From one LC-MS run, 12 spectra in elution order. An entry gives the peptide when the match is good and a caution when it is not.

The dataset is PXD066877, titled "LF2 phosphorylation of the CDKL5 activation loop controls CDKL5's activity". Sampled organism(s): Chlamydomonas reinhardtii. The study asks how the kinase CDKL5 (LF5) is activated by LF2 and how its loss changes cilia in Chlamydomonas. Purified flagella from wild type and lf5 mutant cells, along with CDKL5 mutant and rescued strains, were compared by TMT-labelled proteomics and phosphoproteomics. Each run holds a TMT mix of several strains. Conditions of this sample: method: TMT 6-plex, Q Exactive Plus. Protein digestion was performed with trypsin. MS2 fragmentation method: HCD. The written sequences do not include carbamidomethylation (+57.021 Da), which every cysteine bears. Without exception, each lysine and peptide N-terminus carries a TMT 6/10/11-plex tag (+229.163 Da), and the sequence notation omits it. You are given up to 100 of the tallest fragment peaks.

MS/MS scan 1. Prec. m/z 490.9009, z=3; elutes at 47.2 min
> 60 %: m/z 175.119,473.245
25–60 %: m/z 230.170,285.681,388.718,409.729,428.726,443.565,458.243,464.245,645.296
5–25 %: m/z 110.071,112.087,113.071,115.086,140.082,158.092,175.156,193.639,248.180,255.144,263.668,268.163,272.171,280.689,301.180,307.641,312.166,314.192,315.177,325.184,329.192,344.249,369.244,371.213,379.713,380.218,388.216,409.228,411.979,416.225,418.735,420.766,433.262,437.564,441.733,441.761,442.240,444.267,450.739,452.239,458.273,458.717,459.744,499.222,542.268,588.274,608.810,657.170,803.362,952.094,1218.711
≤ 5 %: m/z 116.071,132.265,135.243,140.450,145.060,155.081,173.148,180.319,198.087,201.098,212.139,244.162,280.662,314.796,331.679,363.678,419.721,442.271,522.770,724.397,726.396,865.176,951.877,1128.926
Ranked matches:
* RTT(+79.97)GTGDGSGPR | 85%
* RT(+79.97)TGTGDGSGPR | 10%
These differ only in where the modification sits.
Formula: C52[13C]4H97N19[15N]O24P; Source protein: Flagellar associated protein (CHLRE_03g144887v5, A0A2K3DV63); Position in protein: 2722-2733; Species: Chlamydomonas reinhardtii; Precursor neutral mass: 1469.681 Da
Fragment ions, assuming the first:
- 112.087: R-NH3 immonium
- 158.092: y1-NH3
- 175.119: y1
- 193.639: b1++
- 230.170: tag ion
- 244.162: b2++
- 255.144: y2-NH3
- 272.171: y2
- 285.681: b3-H3PO4++
- 312.166: y3-NH3
- 314.192: b4-H3PO4++
- 329.192: y3
- 416.225: y4
- 450.739: b7-H3PO4++
- 458.243: precursor-H3PO4+++
- 473.245: y5
- 522.770: b9-H3PO4++
- 588.274: y6
- 645.296: y7
- 803.362: y9

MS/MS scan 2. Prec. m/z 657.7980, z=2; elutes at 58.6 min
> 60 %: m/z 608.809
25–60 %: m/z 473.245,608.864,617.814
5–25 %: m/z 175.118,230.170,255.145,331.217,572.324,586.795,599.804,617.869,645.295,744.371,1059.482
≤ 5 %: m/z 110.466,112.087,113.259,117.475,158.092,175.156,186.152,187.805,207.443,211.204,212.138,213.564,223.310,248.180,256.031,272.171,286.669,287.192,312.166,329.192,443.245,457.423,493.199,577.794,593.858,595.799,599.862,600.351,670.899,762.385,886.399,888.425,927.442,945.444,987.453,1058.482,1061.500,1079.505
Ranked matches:
* TTGT(+79.97)GDGSGPR | 65%
* TT(+79.97)GTGDGSGPR | 30%
These differ only in where the modification sits.
Source protein: Flagellar associated protein (CHLRE_03g144887v5, A0A2K3DV63); Position in protein: 2723-2733; Species: Chlamydomonas reinhardtii; Precursor neutral mass: 1313.581 Da
Fragment ions, assuming the first:
- 112.087: R-NH3 immonium
- 158.092: y1-NH3
- 175.118: y1
- 230.170: tag ion
- 255.145: y2-NH3
- 272.171: y2
- 312.166: y3-NH3
- 329.192: y3
- 331.217: b1
- 473.245: y5
- 572.324: b4-H3PO4
- 608.809: precursor-H3PO4++
- 645.295: y7
- 744.371: b6-H3PO4
- 886.399: y10-H3PO4
- 888.425: b8-H3PO4
- 945.444: b9-H3PO4

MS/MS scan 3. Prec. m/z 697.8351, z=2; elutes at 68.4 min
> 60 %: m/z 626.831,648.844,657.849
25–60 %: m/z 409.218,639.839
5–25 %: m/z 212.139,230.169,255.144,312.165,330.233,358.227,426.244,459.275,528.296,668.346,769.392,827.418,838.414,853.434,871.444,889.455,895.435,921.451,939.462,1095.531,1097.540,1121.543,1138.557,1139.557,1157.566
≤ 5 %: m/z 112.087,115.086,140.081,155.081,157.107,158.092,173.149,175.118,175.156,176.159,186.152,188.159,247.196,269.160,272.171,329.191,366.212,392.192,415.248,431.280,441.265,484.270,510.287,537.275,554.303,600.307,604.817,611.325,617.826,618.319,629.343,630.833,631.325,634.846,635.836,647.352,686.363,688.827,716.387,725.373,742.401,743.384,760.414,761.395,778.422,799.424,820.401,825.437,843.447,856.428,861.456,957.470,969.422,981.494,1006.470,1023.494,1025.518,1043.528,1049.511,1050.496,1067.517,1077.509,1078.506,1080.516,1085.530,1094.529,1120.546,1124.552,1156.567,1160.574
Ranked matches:
* QTS(+79.97)TGGQPGPR | 90%
* QT(+79.97)STGGQPGPR | 5%
These differ only in where the modification sits.
Formula: C51[13C]4H93N17[15N]O22P; Source protein: Dynein axonemal intermediate chain 4 (BOP5, Q5XPS1); Position in protein: 37-47; Species: Chlamydomonas reinhardtii; Precursor neutral mass: 1393.656 Da
Fragment ions, assuming the first:
- 112.087: R-NH3 immonium
- 157.107: y1-H2O
- 158.092: y1-NH3
- 175.118: y1
- 230.169: tag ion
- 255.144: y2-NH3
- 272.171: y2
- 312.165: y3-NH3
- 329.191: y3
- 330.233: a1
- 358.227: b1
- 409.218: y4-NH3
- 426.244: y4
- 431.280: a2
- 441.265: b2-H2O
- 459.275: b2
- 528.296: b3-H3PO4
- 537.275: y5-NH3
- 554.303: y5
- 611.325: y6
- 629.343: b4-H3PO4
- 648.844: precursor-H3PO4++
- 668.346: y7
- 686.363: b5-H3PO4
- 688.827: precursor-H2O++
- 743.384: b6-H3PO4
- 769.392: y8
- 838.414: y9-H3PO4
- 871.444: b7-H3PO4
- 939.462: y10-H3PO4
- 969.422: b7
- 1025.518: b9-H3PO4

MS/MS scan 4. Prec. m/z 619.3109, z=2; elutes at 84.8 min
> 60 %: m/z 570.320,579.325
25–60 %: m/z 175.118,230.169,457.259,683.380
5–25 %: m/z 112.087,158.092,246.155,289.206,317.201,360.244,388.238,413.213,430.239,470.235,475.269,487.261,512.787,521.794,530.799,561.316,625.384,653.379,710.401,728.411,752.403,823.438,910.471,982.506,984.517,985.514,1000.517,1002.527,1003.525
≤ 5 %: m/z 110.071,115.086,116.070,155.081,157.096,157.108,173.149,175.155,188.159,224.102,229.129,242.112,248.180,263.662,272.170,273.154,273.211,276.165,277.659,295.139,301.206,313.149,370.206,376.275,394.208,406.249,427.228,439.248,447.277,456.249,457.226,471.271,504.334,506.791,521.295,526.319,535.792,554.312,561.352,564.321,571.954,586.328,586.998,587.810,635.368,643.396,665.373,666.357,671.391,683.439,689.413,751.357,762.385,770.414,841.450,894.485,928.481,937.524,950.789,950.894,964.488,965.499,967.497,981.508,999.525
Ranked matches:
* SAS(+79.97)PVGPSAR | 99%
Formula: C46[13C]4H86N14[15N]O19P; Source protein: Uncharacterized protein (CHLRE_15g636600v5, A0A2K3CWI5); Position in protein: 2580-2589; Species: Chlamydomonas reinhardtii; Precursor neutral mass: 1236.607 Da
Fragment ions:
- 112.087: R-NH3 immonium
- 155.081: int(GP)
- 157.096: int(VG)
- 157.108: y1-H2O
- 158.092: y1-NH3
- 175.118: y1
- 224.102: int(GPS-H2O)
- 229.129: y2-NH3
- 230.169: tag ion
- 242.112: int(GPS)
- 246.155: y2
- 289.206: a1
- 313.149: int(GPSA)
- 317.201: b1
- 360.244: a2
- 388.238: b2
- 413.213: y4-NH3
- 430.239: y4
- 457.259: b3-H3PO4
- 470.235: y5-NH3
- 487.261: y5
- 554.312: b4-H3PO4
- 570.320: precursor-H3PO4++
- 586.328: y6
- 653.379: b5-H3PO4
- 665.373: y7-H2O
- 666.357: y7-NH3
- 683.380: y7
- 710.401: b6-H3PO4
- 751.357: b5
- 752.403: y8-H3PO4
- 823.438: y9-H3PO4
- 894.485: b8-H3PO4

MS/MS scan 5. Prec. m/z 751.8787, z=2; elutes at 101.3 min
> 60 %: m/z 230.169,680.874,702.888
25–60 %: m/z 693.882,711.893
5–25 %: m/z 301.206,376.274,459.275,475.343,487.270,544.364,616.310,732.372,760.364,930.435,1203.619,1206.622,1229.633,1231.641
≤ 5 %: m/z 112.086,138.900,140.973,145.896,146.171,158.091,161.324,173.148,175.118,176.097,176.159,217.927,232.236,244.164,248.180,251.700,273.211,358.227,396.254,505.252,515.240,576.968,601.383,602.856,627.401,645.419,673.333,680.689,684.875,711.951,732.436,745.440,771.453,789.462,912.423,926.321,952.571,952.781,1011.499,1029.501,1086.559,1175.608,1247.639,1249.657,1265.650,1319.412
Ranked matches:
* AGEEGSTS(+79.97)VK | 95%
* AGEEGST(+79.97)SVK | 5%
These differ only in where the modification sits.
Formula: C54[13C]8H106N13[15N]2O25P; Source protein: Uncharacterized protein (CHLRE_10g450450v5, A0A2K3DB52); Position in protein: 200-209; Species: Chlamydomonas reinhardtii; Precursor neutral mass: 1501.743 Da
Fragment ions, assuming the first:
- 230.169: tag ion
- 273.211: a1
- 301.206: b1
- 358.227: b2
- 376.274: y1
- 459.275: a3
- 475.343: y2
- 487.270: b3
- 544.364: y3-H3PO4
- 616.310: b4
- 673.333: b5
- 702.888: precursor-H3PO4++
- 732.372: a6
- 732.436: y5-H3PO4
- 760.364: b6
- 789.462: y6-H3PO4
- 930.435: b8-H3PO4
- 1029.501: b9-H3PO4

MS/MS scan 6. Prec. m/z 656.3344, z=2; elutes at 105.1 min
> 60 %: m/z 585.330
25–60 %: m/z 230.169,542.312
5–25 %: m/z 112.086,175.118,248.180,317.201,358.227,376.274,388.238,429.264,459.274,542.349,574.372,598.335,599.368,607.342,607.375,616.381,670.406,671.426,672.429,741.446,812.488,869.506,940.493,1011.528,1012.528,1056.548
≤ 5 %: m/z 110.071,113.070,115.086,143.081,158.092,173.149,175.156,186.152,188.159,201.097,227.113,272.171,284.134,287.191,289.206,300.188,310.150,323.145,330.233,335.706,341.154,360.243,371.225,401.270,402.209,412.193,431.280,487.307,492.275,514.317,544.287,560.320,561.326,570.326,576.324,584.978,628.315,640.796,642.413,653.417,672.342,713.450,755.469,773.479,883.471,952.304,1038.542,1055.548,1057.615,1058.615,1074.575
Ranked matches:
* GAALGAAAGTS(+79.97)R | 80%
* GAALGAAAGT(+79.97)SR | 20%
These differ only in where the modification sits.
Source protein: 5-methyltetrahydropteroyltriglutamate--homocysteine S-methyltransferase (CHLRE_03g180750v5, A8JH37); Position in protein: 798-809; Species: Chlamydomonas reinhardtii; Precursor neutral mass: 1310.654 Da
Fragment ions, assuming the first:
- 112.086: R-NH3 immonium
- 158.092: y1-NH3
- 175.118: y1
- 230.169: tag ion
- 287.191: b1
- 330.233: a2
- 358.227: b2
- 401.270: a3
- 402.209: y4-H3PO4
- 429.264: b3
- 542.349: b4
- 544.287: y6-H3PO4
- 599.368: b5
- 607.342: precursor-H3PO4++
- 642.413: a6
- 670.406: b6
- 672.342: y8-H3PO4
- 713.450: a7
- 741.446: b7
- 812.488: b8
- 869.506: b9

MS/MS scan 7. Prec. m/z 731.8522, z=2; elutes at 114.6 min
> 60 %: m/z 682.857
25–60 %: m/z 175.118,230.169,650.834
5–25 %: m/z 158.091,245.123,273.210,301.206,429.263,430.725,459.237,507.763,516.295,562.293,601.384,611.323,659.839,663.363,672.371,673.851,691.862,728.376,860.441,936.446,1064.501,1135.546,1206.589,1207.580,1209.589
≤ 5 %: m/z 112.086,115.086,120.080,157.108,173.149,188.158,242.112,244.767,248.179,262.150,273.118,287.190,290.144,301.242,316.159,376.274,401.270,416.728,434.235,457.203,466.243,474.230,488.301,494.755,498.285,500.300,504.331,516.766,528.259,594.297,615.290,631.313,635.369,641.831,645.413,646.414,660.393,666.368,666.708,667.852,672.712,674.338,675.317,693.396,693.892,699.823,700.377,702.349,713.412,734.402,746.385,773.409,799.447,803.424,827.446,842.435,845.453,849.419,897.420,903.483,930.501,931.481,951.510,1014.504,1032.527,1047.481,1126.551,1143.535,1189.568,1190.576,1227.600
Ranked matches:
* AQSFAS(+79.97)GATASR | 99%
Formula: C55[13C]4H97N17[15N]O23P; Source protein: Uncharacterized protein (CHLRE_01g034500v5, A0A2K3E742); Position in protein: 3810-3821; Species: Chlamydomonas reinhardtii; Precursor neutral mass: 1461.690 Da
Fragment ions:
- 112.086: R-NH3 immonium
- 120.080: F immonium
- 157.108: y1-H2O
- 158.091: y1-NH3
- 175.118: y1
- 230.169: tag ion
- 245.123: y2-NH3
- 262.150: y2
- 273.210: a1
- 301.206: b1
- 316.159: y3-NH3
- 401.270: a2
- 429.263: b2
- 434.235: y4
- 488.301: a3
- 498.285: b3-H2O
- 516.295: b3
- 562.293: y6
- 631.313: y7-H3PO4
- 635.369: a4
- 663.363: b4
- 682.857: precursor-H3PO4++
- 702.349: y8-H3PO4
- 734.402: b5
- 803.424: b6-H3PO4
- 849.419: y9-H3PO4
- 860.441: b7-H3PO4
- 931.481: b8-H3PO4
- 936.446: y10-H3PO4
- 1032.527: b9-H3PO4
- 1064.501: y11-H3PO4

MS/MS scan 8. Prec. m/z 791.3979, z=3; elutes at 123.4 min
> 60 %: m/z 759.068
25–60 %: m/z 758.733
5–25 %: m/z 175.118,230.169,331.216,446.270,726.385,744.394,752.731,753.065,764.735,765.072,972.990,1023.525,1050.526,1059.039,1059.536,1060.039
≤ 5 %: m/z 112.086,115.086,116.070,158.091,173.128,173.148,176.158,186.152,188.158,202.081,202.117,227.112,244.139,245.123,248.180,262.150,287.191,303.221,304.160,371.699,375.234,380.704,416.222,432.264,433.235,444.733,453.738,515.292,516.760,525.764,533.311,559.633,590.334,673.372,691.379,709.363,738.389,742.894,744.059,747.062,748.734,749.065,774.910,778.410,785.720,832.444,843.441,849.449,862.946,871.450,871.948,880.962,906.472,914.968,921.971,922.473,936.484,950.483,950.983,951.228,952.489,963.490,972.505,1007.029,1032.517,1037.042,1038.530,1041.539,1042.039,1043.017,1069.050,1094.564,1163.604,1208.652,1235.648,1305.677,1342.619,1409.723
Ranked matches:
* TTTGTSAGGSLAASRPNS(+79.97)ALSR | 95%
Formula: C90[13C]4H164N30[15N]O38P; Source protein: Uncharacterized protein (CHLRE_02g091900v5, A0A2K3E1D8); Position in protein: 1065-1086; Species: Chlamydomonas reinhardtii; Precursor neutral mass: 2371.172 Da
Fragment ions:
- 112.086: R-NH3 immonium
- 158.091: y1-NH3
- 175.118: y1
- 202.081: int(GGS)
- 230.169: tag ion
- 244.139: y2-H2O
- 245.123: y2-NH3
- 262.150: y2
- 303.221: a1
- 331.216: b1
- 375.234: y3
- 432.264: b2
- 446.270: y4
- 515.292: y5-H3PO4
- 533.311: b3
- 590.334: b4
- 673.372: b5-H2O
- 691.379: b5
- 726.385: y7-H3PO4
- 758.733: precursor-H3PO4+++
- 759.068: precursor-H3PO4+++ isotope
- 774.910: b15++
- 778.410: b6
- 785.720: precursor-NH3+++
- 849.449: b7
- 871.450: b17-H2O++
- 871.948: b17-NH3++
- 906.472: b8
- 914.968: b18-H3PO4++
- 921.971: y20-H3PO4++
- 950.483: b19-H3PO4++
- 950.983: b19-H3PO4++ isotope
- 963.490: b9
- 1007.029: b20-H3PO4++
- 1032.517: b10-H2O
- 1050.526: b10
- 1163.604: b11
- 1305.677: b13

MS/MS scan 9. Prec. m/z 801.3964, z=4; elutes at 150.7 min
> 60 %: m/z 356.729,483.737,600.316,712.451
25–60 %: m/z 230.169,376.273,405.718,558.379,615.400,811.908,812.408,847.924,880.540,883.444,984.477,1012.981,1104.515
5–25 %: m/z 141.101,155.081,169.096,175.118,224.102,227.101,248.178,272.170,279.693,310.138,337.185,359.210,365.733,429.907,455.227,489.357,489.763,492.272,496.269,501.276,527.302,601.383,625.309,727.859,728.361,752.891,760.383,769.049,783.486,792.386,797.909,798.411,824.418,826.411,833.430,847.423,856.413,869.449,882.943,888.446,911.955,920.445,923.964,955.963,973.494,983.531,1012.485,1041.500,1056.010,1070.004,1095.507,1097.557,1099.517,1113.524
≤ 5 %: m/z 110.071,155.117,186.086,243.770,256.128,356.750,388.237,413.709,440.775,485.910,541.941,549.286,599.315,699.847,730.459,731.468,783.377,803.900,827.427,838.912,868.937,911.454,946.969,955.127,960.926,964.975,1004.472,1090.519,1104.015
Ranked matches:
* EHEYLRPGGEGPAAAGSDGGSPAPGS(+79.97)LK | 99%
Formula: C129[13C]8H215N36[15N]2O48P; Source protein: Cilia-and flagella-associated protein 96 (CHLRE_03g146127v5, A8J2Y0); Position in protein: 10-37; Species: Chlamydomonas reinhardtii; Precursor neutral mass: 3201.556 Da
Fragment ions:
- 110.071: H immonium
- 230.169: tag ion
- 256.128: int(SPA)
- 279.693: y3-H3PO4++
- 356.729: y5-H3PO4++
- 359.210: b1
- 376.273: y1
- 405.718: y5++
- 440.775: y7-H3PO4++
- 489.357: y2
- 489.763: y7++
- 496.269: b2
- 558.379: y3-H3PO4
- 615.400: y4-H3PO4
- 625.309: b3
- 712.451: y5-H3PO4
- 727.859: b11++
- 783.486: y6-H3PO4
- 811.908: b13++
- 812.408: b13++ isotope
- 838.912: b14-NH3++
- 847.423: b14++
- 880.540: y7-H3PO4
- 882.943: b15++
- 883.444: b5-H2O
- 911.454: b16++
- 1012.485: b18++
- 1104.015: b21-H2O++
- 1104.515: b21-NH3++

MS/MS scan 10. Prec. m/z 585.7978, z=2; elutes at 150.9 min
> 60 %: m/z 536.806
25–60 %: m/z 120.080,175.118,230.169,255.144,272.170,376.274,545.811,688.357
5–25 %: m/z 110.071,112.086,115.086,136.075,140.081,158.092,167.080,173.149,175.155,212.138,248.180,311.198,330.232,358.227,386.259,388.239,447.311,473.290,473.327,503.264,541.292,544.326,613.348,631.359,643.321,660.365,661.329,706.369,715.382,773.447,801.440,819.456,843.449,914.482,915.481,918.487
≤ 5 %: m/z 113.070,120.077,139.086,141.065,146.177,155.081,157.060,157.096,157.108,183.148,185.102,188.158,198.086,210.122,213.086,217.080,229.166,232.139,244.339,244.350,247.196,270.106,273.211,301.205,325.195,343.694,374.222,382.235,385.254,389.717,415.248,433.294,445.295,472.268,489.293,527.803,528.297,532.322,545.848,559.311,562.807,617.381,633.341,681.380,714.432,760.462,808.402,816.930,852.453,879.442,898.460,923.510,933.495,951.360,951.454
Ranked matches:
* QGGS(+79.97)FLPR | 99%
Formula: C46[13C]4H81N13[15N]O16P; Source protein: Uncharacterized protein (CHLRE_07g325751v5, A0A2K3DJH0); Position in protein: 640-647; Species: Chlamydomonas reinhardtii; Precursor neutral mass: 1169.581 Da
Fragment ions:
- 112.086: R-NH3 immonium
- 120.080: F immonium
- 157.108: y1-H2O
- 158.092: y1-NH3
- 175.118: y1
- 230.169: tag ion
- 255.144: y2-NH3
- 272.170: y2
- 330.232: a1
- 358.227: b1
- 385.254: y3
- 415.248: b2
- 472.268: b3
- 532.322: y4
- 536.806: precursor-H3PO4++
- 541.292: b4-H3PO4
- 688.357: b5-H3PO4
- 715.382: y7-H3PO4
- 801.440: b6-H3PO4

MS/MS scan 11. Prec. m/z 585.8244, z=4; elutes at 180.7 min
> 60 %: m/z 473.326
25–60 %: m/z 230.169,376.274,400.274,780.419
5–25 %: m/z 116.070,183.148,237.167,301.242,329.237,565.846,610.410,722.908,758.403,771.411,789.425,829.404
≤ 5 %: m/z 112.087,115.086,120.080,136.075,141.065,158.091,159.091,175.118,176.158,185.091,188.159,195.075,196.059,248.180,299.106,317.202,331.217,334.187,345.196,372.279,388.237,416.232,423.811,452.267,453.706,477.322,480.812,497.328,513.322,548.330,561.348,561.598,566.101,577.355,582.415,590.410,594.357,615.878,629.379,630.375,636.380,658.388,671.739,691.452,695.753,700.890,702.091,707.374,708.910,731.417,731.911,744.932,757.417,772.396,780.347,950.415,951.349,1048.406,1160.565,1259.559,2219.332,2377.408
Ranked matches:
* VAPLPPRTS(+79.97)GAGEDPLPK | 60%
* VAPLPPRT(+79.97)SGAGEDPLPK | 40%
These differ only in where the modification sits.
Source protein: WW domain-containing protein (CHLRE_10g421950v5, A0A2K3D995); Position in protein: 5-22; Species: Chlamydomonas reinhardtii; Precursor neutral mass: 2339.268 Da
Fragment ions, assuming the first:
- 112.087: R-NH3 immonium
- 230.169: tag ion
- 237.167: y2++
- 301.242: a1
- 329.237: b1
- 372.279: a2
- 376.274: y1
- 400.274: b2
- 473.326: y2
- 480.812: b7++
- 497.328: b3
- 561.348: int(PLPPR)
- 565.846: b9-H3PO4++
- 582.415: a4
- 594.357: b10-H3PO4++
- 610.410: b4
- 658.388: b12-H3PO4++
- 707.374: b12++
- 722.908: b13-H3PO4++
- 780.419: b14-H3PO4++
- 829.404: b14++

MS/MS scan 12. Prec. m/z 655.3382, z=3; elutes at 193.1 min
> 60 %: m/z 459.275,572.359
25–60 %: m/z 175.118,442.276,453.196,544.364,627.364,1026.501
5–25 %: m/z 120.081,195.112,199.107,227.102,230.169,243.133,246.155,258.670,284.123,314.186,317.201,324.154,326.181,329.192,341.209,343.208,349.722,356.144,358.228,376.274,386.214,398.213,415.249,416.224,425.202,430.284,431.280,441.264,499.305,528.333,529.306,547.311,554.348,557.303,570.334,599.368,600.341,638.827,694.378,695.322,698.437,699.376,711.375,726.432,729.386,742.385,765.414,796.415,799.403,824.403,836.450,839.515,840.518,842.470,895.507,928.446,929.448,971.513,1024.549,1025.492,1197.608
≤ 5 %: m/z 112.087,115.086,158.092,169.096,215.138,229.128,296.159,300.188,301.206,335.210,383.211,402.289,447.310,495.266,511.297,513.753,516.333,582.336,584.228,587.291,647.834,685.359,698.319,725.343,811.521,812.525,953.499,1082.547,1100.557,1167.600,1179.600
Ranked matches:
* AGTIPPEELEALST(+79.97)AR | 90%
* AGTIPPEELEALS(+79.97)TAR | 10%
These differ only in where the modification sits.
Formula: C79[13C]4H140N20[15N]O31P; Source protein: Uncharacterized protein (CHLRE_13g562250v5, A0A2K3CZ11); Position in protein: 1207-1222; Species: Chlamydomonas reinhardtii; Precursor neutral mass: 1962.993 Da
Fragment ions, assuming the first:
- 112.087: R-NH3 immonium
- 158.092: y1-NH3
- 175.118: y1
- 229.128: y2-NH3
- 230.169: tag ion
- 246.155: y2
- 301.206: b1
- 324.154: int(PPE)
- 329.192: y3-H3PO4
- 356.144: int(PEE)
- 358.228: b2
- 416.224: y4-H3PO4
- 431.280: a3
- 441.264: b3-H2O
- 453.196: int(PPEE)
- 459.275: b3
- 529.306: y5-H3PO4
- 544.364: a4
- 554.348: b4-H2O
- 572.359: b4
- 600.341: y6-H3PO4
- 647.834: y12-H3PO4++
- 695.322: int(PPEELE)
- 698.319: y6
- 729.386: y7-H3PO4
- 842.470: y8-H3PO4
- 895.507: b7
- 971.513: y9-H3PO4
- 1024.549: b8
- 1100.557: y10-H3PO4
- 1197.608: y11-H3PO4